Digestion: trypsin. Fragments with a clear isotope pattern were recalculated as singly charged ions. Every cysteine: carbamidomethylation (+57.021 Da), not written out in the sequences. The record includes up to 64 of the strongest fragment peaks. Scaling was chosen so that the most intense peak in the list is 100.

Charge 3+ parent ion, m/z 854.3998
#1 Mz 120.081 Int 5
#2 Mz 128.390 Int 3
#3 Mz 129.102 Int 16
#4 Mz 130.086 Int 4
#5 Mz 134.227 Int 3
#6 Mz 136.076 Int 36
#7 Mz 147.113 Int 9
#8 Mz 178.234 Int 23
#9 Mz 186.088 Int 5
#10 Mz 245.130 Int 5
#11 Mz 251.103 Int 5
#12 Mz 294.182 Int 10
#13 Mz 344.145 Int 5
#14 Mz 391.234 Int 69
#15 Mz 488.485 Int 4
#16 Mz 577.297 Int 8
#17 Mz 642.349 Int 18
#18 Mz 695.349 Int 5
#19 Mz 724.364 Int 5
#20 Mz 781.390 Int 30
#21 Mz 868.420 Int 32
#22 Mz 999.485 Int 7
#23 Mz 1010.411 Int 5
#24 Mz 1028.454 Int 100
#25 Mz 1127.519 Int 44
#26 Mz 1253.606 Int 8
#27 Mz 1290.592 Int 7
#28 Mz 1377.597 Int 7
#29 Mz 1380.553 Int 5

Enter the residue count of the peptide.
Residues: 23.

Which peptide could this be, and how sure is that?
IGKLDDLEDGQSYVCSGFGEPFK
Confidence: 99%

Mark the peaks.
147.113	y1 +K
294.182	y2 +F
391.234	y3 +P
577.297	y5 +GE
724.364	y6 +F
781.390	y7 +G
868.420	y8 +S
1028.454	y9 +C
1127.519	y10 +V
1290.592	y11 +Y
1377.597	y12 +S
642.349	b6
129.102	y1-H2O
130.086	y1-NH3
1253.606	b12-H2O
186.088	int. GQ
245.130	int. PF
251.103	int. SY
344.145	int. LDD
120.081	imm F
136.076	imm Y